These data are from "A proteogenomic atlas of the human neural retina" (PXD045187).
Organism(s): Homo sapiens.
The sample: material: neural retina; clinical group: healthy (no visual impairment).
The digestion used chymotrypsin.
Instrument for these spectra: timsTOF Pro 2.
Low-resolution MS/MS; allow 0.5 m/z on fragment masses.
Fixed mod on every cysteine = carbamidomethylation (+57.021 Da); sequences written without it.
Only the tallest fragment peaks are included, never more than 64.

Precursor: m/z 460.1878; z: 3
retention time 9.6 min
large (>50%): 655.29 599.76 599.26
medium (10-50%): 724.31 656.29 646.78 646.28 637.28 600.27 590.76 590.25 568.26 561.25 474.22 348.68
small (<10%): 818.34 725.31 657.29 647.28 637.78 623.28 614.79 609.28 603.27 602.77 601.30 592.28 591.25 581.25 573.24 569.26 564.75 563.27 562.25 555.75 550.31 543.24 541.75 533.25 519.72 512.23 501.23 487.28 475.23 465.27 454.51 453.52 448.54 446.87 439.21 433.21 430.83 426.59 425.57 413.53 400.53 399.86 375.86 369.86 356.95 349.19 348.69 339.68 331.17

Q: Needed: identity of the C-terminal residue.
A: Tyrosine [Y].

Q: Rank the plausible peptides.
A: SSRDDYSRDDY - secure

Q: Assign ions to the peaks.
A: 568.26: y4; 655.29: y5; 818.34: y6; 646.28: y10^2; 331.17: b3; 561.25: b5; 724.31: b6; 599.26: b10^2; 590.25: b10-H2O^2; 637.28: y5-H2O or y10-H2O^2; 562.25: b5 M+1; 569.26: y4 M+1; 656.29: y5 M+1; 725.31: b6 M+1

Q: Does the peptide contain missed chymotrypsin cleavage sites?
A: n = 1; after Y6.

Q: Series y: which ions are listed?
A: y4, y5, y6 and y10.

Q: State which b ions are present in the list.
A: b3, b5, b6 and b10.